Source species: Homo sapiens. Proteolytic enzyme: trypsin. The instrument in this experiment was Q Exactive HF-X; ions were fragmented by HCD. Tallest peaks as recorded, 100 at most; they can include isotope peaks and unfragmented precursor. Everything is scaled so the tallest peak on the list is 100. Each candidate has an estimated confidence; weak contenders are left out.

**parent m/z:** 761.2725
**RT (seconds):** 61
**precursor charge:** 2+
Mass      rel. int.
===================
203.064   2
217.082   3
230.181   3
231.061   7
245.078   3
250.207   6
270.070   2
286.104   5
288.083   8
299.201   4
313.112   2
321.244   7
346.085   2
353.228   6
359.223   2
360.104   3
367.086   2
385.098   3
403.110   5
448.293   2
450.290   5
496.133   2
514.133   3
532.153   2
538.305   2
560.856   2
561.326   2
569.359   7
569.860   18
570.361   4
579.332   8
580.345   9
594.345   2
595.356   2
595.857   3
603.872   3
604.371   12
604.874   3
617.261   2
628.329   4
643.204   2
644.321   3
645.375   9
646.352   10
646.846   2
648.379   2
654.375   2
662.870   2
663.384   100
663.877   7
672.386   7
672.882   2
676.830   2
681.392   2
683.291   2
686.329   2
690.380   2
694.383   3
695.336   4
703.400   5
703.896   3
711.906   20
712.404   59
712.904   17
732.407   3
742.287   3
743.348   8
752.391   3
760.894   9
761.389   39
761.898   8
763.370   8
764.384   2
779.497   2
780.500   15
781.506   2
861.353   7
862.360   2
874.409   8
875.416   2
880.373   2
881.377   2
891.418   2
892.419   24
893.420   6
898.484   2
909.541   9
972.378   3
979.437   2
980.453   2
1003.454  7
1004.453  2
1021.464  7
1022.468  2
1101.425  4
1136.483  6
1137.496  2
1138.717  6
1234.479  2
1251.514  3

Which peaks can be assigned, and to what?
250.207 [y2], 321.244 [y3], 450.290 [y4], 579.332 [y5], 861.353 [y7], 288.083 [b3], 403.110 [b4], 532.153 [b5], 892.419 [y8-H3PO4], 972.378 [y8-H2O], 1021.464 [y9-H3PO4], 1101.425 [y9-H2O], 1136.483 [y10-H3PO4], 1251.514 [y11-H3PO4], 270.070 [b3-H2O], 385.098 [b4-H2O], 346.085 [DDD internal], 360.104 [DDE internal], 862.360 [y7 13C], 893.420 [y8-H3PO4 13C], 1022.468 [y9-H3PO4 13C], 1137.496 [y10-H3PO4 13C]

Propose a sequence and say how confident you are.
{"GDDDEES(ph)DEEAVK(+4)": "firm"}

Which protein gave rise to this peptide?
U4/U6 small nuclear ribonucleoprotein Prp3 (PRPF3, O43395), residues 613 to 625.

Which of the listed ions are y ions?
y2, y3, y4, y5 and y7.

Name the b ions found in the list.
b3, b4 and b5.

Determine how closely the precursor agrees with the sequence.
The deviation from the calculated m/z of 761.2743 is -2.4 ppm.